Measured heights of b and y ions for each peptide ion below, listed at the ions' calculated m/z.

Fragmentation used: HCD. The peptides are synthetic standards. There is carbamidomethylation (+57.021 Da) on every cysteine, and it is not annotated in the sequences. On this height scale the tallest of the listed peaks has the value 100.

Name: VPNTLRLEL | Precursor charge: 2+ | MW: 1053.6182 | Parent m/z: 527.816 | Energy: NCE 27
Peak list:
Masse 132.102, Int. 2 "y1"
Masse 197.128, Int. 6 "b2"
Masse 462.269, Int. 5 "b8^2"
Masse 478.282, Int. 100 "y8^2"
Masse 530.330, Int. 3 "y4"
Masse 643.414, Int. 6 "y5"
Masse 744.461, Int. 11 "y6"
Masse 858.504, Int. 26 "y7"
Masse 923.531, Int. 2 "b8"
Masse 955.557, Int. 15 "y8"
//

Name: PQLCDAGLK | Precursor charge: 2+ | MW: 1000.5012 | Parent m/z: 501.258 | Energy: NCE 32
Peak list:
Masse 147.113, Int. 98 "y1"
Masse 226.119, Int. 89 "b2"
Masse 260.197, Int. 19 "y2"
Masse 317.218, Int. 18 "y3"
Masse 332.160, Int. 7 "y6^2"
Masse 339.203, Int. 17 "b3"
Masse 388.255, Int. 45 "y4"
Masse 388.702, Int. 8 "y7^2"
Masse 452.731, Int. 16 "y8^2"
Masse 503.282, Int. 17 "y5"
Masse 614.260, Int. 18 "b5"
Masse 663.313, Int. 40 "y6"
Masse 685.297, Int. 2 "b6"
Masse 776.397, Int. 100 "y7"
Masse 904.456, Int. 42 "y8"
//

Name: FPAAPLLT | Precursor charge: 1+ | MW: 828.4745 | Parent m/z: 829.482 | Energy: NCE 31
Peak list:
Masse 233.150, Int. 23 "y2"
Masse 245.128, Int. 22 "b2"
Masse 316.166, Int. 50 "b3"
Masse 346.234, Int. 4 "y3"
Masse 387.203, Int. 61 "b4"
Masse 443.286, Int. 100 "y4"
Masse 484.255, Int. 10 "b5"
Masse 514.324, Int. 15 "y5"
Masse 597.340, Int. 30 "b6"
Masse 682.413, Int. 28 "y7"
Masse 710.424, Int. 23 "b7"
//

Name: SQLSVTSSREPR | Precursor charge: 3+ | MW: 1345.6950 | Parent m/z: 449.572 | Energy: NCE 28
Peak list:
Masse 175.119, Int. 1 "y1"
Masse 216.098, Int. 28 "b2"
Masse 272.172, Int. 23 "y2"
Masse 329.182, Int. 2 "b3"
Masse 416.717, Int. 6 "y7^2"
Masse 466.251, Int. 6 "y8^2"
Masse 509.767, Int. 48 "y9^2"
Masse 557.315, Int. 3 "y4"
Masse 566.309, Int. 100 "y10^2"
Masse 630.339, Int. 1 "y11^2"
//

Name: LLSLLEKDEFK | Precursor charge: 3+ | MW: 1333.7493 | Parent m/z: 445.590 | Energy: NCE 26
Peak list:
Masse 147.113, Int. 7 "y1"
Masse 227.175, Int. 12 "b2"
Masse 294.181, Int. 11 "y2"
Masse 314.207, Int. 5 "b3"
Masse 423.224, Int. 4 "y3"
Masse 454.740, Int. 13 "y7^2"
Masse 511.282, Int. 9 "y8^2"
Masse 538.251, Int. 4 "y4"
Masse 554.798, Int. 100 "y9^2"
Masse 611.340, Int. 52 "y10^2"
Masse 666.346, Int. 7 "y5"
Masse 795.388, Int. 13 "y6"
Masse 908.472, Int. 15 "y7"
Masse 1021.556, Int. 2 "y8"
//

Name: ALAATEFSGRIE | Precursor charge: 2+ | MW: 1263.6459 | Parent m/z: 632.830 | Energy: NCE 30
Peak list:
Masse 148.060, Int. 3 "y1"
Masse 185.128, Int. 92 "b2"
Masse 256.166, Int. 91 "b3"
Masse 261.145, Int. 7 "y2"
Masse 327.203, Int. 21 "b4"
Masse 428.250, Int. 9 "b5"
Masse 469.733, Int. 4 "y8^2"
Masse 474.267, Int. 20 "y4"
Masse 561.299, Int. 62 "y5"
Masse 708.367, Int. 94 "y6"
Masse 837.410, Int. 69 "y7"
Masse 938.458, Int. 100 "y8"
Masse 1004.516, Int. 7 "b10"
Masse 1009.495, Int. 63 "y9"
Masse 1080.532, Int. 74 "y10"
//

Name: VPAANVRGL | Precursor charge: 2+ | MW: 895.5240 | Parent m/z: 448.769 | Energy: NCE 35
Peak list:
Masse 132.102, Int. 2 "y1"
Masse 197.128, Int. 7 "b2"
Masse 268.166, Int. 2 "b3"
Masse 345.224, Int. 3 "y3"
Masse 399.235, Int. 64 "y8^2"
Masse 444.293, Int. 5 "y4"
Masse 453.246, Int. 1 "b5"
Masse 558.336, Int. 17 "y5"
Masse 629.373, Int. 61 "y6"
Masse 700.410, Int. 100 "y7"
Masse 797.463, Int. 30 "y8"
//

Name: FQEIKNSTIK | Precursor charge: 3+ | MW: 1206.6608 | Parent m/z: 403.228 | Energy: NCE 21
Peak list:
Masse 147.113, Int. 21 "y1"
Masse 260.197, Int. 4 "y2"
Masse 276.134, Int. 45 "b2"
Masse 281.663, Int. 3 "y5^2"
Masse 323.682, Int. 3 "b5^2"
Masse 345.711, Int. 12 "y6^2"
Masse 361.245, Int. 5 "y3"
Masse 380.703, Int. 1 "b6^2"
Masse 402.253, Int. 55 "y7^2"
Masse 405.177, Int. 29 "b3"
Masse 448.277, Int. 14 "y4"
Masse 466.774, Int. 95 "y8^2"
Masse 474.743, Int. 3 "b8^2"
Masse 518.261, Int. 8 "b4"
Masse 530.803, Int. 100 "y9^2"
Masse 562.320, Int. 38 "y5"
Masse 646.356, Int. 1 "b5"
Masse 690.414, Int. 10 "y6"
Masse 803.499, Int. 3 "y7"
Masse 948.479, Int. 4 "b8"
//

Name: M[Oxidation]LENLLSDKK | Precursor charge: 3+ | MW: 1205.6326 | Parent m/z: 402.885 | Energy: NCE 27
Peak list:
Masse 138.108, Int. 5 "y2^2"
Masse 147.113, Int. 6 "y1"
Masse 239.137, Int. 7 "y4^2"
Masse 261.127, Int. 8 "b2"
Masse 275.208, Int. 32 "y2"
Masse 295.679, Int. 6 "y5^2"
Masse 352.221, Int. 2 "y6^2"
Masse 390.169, Int. 6 "b3"
Masse 390.235, Int. 7 "y3"
Masse 409.243, Int. 2 "y7^2"
Masse 473.764, Int. 8 "y8^2"
Masse 477.267, Int. 100 "y4"
Masse 504.212, Int. 25 "b4"
Masse 530.306, Int. 5 "y9^2"
Masse 590.351, Int. 25 "y5"
Masse 617.296, Int. 31 "b5"
Masse 703.435, Int. 2 "y6"
Masse 817.478, Int. 3 "y7"
//